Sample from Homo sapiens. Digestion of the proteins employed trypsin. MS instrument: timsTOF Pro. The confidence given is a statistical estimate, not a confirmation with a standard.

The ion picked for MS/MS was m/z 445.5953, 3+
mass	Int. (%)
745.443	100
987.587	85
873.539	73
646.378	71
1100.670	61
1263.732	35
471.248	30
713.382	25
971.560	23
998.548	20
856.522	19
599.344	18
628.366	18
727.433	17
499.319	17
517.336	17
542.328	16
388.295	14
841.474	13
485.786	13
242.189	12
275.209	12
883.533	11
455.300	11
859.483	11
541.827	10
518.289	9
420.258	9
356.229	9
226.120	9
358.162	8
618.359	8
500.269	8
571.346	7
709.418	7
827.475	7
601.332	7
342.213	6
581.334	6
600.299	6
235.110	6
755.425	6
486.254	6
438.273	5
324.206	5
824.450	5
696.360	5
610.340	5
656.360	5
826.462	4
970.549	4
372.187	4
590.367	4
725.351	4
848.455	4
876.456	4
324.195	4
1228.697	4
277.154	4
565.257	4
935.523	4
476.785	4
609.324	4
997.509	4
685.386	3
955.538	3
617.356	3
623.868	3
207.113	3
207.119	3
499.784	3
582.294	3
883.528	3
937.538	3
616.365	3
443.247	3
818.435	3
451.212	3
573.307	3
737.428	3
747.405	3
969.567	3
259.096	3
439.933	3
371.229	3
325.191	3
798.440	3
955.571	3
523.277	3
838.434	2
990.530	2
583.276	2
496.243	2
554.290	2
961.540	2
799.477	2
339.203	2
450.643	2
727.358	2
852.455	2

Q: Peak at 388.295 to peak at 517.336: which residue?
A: The difference is 129.041, which corresponds to glutamate (E), residue mass 129.043.

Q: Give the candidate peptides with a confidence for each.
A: AYINKVEELKK [99%]

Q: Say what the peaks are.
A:
207.11  a2
235.11  b2
242.19  int LK
275.21  y2
277.15  int YI
342.21  int NKV
356.23  int INK
358.16  int VEE
371.23  int ELK
388.30  y3
455.30  int INKV
471.25  int VEEL
485.79  y8-NH3++
486.25  int KVEE
500.27  int EELK
517.34  y4
542.33  y9-NH3++
573.31  b5-NH3
628.37  y5-H2O
646.38  y5
727.43  y6-H2O
745.44  y6
818.44  b7
856.52  y7-NH3
873.54  y7
969.57  y8-H2O
987.59  y8
1100.67  y9
1263.73  y10

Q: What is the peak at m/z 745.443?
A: m/z 745.443, ion y6, the last 6 residues (VEELKK), charge 1+.

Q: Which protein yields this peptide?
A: Acyl-CoA-binding protein (DBI, P07108), residues 73 to 83.